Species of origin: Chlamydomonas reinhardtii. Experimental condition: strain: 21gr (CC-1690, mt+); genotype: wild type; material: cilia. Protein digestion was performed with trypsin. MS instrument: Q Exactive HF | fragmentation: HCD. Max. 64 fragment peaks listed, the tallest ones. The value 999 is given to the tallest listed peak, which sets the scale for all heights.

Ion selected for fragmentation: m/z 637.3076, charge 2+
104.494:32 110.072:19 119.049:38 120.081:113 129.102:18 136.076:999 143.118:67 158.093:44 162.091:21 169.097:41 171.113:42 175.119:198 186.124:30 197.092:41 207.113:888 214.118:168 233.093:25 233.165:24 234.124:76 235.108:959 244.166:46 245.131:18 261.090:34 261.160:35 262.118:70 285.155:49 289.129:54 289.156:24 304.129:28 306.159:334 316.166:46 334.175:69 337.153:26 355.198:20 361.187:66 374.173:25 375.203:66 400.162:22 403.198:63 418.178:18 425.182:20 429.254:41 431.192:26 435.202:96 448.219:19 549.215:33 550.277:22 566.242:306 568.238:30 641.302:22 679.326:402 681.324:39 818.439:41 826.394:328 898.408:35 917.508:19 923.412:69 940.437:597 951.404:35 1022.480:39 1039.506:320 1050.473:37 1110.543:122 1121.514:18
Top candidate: YAVNFLMEMR
Probability correct: 0.99
Could also be: none found
Precursor mass error: +0.9 ppm | Share of listed intensity explained: 89% | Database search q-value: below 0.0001 | Measured neutral mass: 1272.601 Da | Residues whose order the peaks leave open: none
Fragment assignments: 120.081 imm. F | 136.076 imm. Y | 143.118 int(AV-CO) | 158.093 y1-NH3 | 171.113 int(AV) | 175.119 y1 | 186.124 int(VN-CO) | 207.113 a2 | 214.118 int(VN) | 233.165 int(FL-CO) | 234.124 int(NF-CO) | 235.108 b2 | 245.131 int(LM) | 261.090 int(ME) | 261.160 int(FL) | 262.118 int(NF) | 285.155 int(AVN) | 306.159 y2 | 316.166 b3-H2O | 334.175 b3 | 361.187 int(VNF) | 374.173 int(LME) | 375.203 int(NFL) | 418.178 y3-NH3 | 431.192 b4-NH3 | 435.202 y3 | 448.219 b4 | 549.215 y4-NH3 | 566.242 y4 | 679.326 y5 | 826.394 y6 | 923.412 y7-NH3 | 940.437 y7 | 1022.480 y8-NH3 | 1039.506 y8 | 1110.543 y9